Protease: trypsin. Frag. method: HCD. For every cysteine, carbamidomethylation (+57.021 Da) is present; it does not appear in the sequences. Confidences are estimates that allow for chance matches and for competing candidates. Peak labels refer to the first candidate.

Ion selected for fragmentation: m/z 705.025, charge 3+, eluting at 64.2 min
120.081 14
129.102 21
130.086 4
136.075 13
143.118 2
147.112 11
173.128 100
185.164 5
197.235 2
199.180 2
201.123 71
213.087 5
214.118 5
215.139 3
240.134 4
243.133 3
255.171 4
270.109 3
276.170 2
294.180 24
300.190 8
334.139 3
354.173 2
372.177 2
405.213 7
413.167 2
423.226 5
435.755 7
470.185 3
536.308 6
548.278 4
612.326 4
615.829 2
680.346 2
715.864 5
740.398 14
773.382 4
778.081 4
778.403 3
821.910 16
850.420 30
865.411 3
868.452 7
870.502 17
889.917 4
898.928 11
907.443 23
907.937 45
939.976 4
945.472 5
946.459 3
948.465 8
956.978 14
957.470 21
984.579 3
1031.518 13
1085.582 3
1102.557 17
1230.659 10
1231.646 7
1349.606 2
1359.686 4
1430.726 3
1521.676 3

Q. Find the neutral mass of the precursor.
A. 2112.053 Da, i.e. (m/z − 1.00728) × 3.

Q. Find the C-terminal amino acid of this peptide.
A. That is lysine (K).

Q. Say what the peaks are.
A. Imm-F 120.081 | y1-H2O 129.102 | y1-NH3 130.086 | Imm-Y 136.075 | y1 147.112 | a2 173.128 | b2 201.123 | internal PD 213.087 | internal VN 214.118 | internal LE-CO 215.139 | internal LE 243.133 | internal GPD 270.109 | y2-H2O 276.170 | y2 294.180 | b3 300.190 | y3-H2O 405.213 | internal PDAE 413.167 | y3 423.226 | y4 536.308 | y10²⁺ 615.829 | y11²⁺ 680.346 | y12²⁺ 715.864 | y6 740.398 | y13²⁺ 773.382 | y14²⁺ 821.910 | y15²⁺ 850.420 | b9-H2O 865.411 | y7 868.452 | y16-NH3²⁺ 898.928 | y16²⁺ 907.443 | y16²⁺ iso1 907.937 | y17-NH3²⁺ 948.465 | y17²⁺ 956.978 | y8 1031.518 | y9 1102.557 | y10 1230.659 | y11 1359.686 | y12 1430.726

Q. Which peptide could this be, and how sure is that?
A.
#1 SLVNGPDAEKAYQGFLEFK (prob. 99%)

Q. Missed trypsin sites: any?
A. 1, namely after K10.

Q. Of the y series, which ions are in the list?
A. y1, y2, y3, y4, y6, y7, y8, y9, y10, y11, y12, y13, y14, y15, y16 and y17.